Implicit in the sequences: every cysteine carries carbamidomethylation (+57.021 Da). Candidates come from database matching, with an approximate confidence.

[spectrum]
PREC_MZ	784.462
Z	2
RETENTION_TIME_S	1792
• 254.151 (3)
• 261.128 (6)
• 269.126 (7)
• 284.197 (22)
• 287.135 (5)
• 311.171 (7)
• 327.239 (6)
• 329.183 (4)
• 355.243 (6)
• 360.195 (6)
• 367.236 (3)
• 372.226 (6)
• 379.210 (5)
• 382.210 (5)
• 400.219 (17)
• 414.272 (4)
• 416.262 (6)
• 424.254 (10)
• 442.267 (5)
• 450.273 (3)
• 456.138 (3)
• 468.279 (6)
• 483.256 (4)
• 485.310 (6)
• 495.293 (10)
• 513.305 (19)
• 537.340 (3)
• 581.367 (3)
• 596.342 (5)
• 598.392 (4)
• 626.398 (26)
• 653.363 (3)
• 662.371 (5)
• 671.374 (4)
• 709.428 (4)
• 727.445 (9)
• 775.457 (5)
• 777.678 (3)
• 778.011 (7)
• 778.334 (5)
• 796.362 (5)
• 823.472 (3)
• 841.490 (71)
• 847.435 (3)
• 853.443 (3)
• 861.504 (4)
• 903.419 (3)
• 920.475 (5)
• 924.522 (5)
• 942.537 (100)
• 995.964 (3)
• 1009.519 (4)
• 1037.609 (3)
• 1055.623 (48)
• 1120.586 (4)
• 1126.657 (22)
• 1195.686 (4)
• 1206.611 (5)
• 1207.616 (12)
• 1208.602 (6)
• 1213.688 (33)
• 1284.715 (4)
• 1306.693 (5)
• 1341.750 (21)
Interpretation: LLGASALTGGTPLGLAR
Confidence: near certain
Theoretical neutral mass: 1566.9093 Da; Intensity explained: 71%; Bond coverage: 10 of 16; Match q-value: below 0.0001; Taxon: Myxococcus xanthus
Ions assigned: 284.197 is b3, 287.135 is int. GASA, 329.183 is int. LGAS, 414.272 is a5, 416.262 is y4, 424.254 is b5-H2O, 442.267 is b5, 485.310 is a6, 495.293 is b6-H2O, 513.305 is b6, 598.392 is a7, 626.398 is b7, 662.371 is y15-H2O++, 671.374 is y15++, 709.428 is b8-H2O, 727.445 is b8, 775.457 is parent-H2O++, 823.472 is b10-H2O, 841.490 is b10, 924.522 is b11-H2O, 942.537 is b11, 1037.609 is y11-H2O, 1055.623 is y11, 1126.657 is y12, 1195.686 is y13-H2O, 1213.688 is y13, 1284.715 is y14, 1341.750 is y15

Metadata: Sample organism: Myxococcus xanthus. Sample conditions: material: cells; treatment: biotin 100 µM and cephalexin 35 µg/ml; time: 4 h; medium: 1% CTT liquid medium; extract: streptavidin enrichment of biotinylated proteins, on-bead tryptic digest. The proteins had been digested by trypsin. Instrument: Orbitrap Exploris 480 (fragmentation by HCD).